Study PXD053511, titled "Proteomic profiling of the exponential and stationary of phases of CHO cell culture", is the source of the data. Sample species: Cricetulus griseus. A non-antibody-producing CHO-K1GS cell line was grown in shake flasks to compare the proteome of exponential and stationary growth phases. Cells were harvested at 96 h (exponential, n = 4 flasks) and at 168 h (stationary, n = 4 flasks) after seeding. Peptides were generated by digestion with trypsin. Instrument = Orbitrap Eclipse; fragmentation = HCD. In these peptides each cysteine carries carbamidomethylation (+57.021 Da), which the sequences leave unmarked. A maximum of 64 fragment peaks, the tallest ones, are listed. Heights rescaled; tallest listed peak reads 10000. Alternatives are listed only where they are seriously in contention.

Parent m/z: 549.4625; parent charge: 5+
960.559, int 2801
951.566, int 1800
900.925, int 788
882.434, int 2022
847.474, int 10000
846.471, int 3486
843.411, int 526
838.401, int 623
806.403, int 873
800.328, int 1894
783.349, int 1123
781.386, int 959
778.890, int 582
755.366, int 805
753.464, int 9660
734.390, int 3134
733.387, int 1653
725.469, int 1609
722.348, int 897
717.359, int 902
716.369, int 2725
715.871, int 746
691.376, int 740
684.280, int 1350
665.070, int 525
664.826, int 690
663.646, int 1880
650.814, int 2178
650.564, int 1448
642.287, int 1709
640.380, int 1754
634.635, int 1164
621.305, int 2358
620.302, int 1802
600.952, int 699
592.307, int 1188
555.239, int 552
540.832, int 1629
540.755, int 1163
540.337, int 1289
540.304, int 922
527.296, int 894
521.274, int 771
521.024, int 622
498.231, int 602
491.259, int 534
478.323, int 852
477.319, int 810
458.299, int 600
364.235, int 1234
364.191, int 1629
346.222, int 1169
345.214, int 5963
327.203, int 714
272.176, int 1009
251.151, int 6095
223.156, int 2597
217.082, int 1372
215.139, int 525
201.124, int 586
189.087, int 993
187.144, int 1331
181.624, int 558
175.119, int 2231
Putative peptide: SGPREDLSTDELDKEQHDVTNTTR
Estimated probability: 99%
Calculated monoisotopic mass: 2742.2693 Da | Bonds covered: 12 of 23 | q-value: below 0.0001 | From protein: E3 UFM1-protein ligase 1 (Ufl1, A0A8C2LM00) | Residues: 745-768 | Precursor neutral mass: 2742.276 Da
Fragment matches: y1 = 175.119, y4 = 491.259, y5 = 592.307, b16(3+) = 600.952, y16(3+) = 634.635, b6 = 642.287, y17(3+) = 663.646, y6 = 691.376, y12(2+) = 722.348, b7 = 755.366, y13(2+) = 778.890, y7 = 806.403, y14(2+) = 843.411, b16(2+) = 900.925
Probably mixed in: HLLIGVSSDR (2+, m/z 548.81): b2 = 251.151, b3 = 364.235, b4 = 477.319, y6 = 620.302, y7 = 733.387, y8 = 846.471